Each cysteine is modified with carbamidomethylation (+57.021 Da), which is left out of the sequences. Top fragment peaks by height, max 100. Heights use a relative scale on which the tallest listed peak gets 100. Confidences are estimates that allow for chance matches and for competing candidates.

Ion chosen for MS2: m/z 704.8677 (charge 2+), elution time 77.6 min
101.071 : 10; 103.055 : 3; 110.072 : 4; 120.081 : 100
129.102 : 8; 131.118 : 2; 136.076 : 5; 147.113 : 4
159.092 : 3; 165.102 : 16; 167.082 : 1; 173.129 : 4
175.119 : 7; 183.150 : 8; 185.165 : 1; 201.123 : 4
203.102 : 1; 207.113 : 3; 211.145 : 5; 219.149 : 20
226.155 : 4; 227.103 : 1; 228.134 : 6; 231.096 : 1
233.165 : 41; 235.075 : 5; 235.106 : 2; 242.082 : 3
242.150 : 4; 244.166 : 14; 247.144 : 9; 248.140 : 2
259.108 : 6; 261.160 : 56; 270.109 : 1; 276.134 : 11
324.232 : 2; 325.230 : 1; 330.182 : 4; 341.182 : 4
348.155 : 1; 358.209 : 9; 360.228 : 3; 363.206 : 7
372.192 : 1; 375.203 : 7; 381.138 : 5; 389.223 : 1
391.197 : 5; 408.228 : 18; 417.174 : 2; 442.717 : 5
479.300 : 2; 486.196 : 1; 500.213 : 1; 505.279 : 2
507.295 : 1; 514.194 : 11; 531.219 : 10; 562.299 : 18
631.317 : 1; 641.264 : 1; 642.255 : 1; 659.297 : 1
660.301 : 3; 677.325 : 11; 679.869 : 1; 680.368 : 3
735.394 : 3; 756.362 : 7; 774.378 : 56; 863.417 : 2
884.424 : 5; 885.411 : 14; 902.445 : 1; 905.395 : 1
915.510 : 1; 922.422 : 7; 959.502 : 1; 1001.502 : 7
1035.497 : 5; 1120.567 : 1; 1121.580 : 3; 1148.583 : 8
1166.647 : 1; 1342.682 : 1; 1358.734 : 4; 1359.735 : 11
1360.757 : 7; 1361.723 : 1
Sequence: FLFVQPDGFNPK
Confidence: very high
Competing matches: none in contention
Modified residues: none | Calculated mass: 1407.7187 Da | Matched intensity: 70% | Cleavages seen: 10 of 11 | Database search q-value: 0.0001 | Order not shown by the fragments: F1-L2
Ions assigned:
147.113	y1
244.166	y2
358.209	y3
505.279	y4
562.299	y5
677.325	y6
774.378	y7
902.445	y8
1001.502	y9
1148.583	y10
261.160	b2
408.228	b3
507.295	b4
129.102	y1-H2O
226.155	y2-H2O
341.182	y3-NH3
660.301	y6-NH3
756.362	y7-H2O
884.424	y8-H2O
885.411	y8-NH3
442.717	y8-H2O 2+
233.165	a2
479.300	a4
219.149	internal FV-CO
228.134	internal VQ
247.144	internal FV
270.109	internal PDG
360.228	internal LFV
375.203	internal FVQ
417.174	internal PDGF
531.219	internal PDGFN
101.071	Q immonium
120.081	F immonium

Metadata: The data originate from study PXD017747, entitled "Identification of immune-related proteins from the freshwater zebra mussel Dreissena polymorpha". The biological source of the sample is Dreissena polymorpha. Cleaved with trypsin. Data acquired on Q Exactive HF.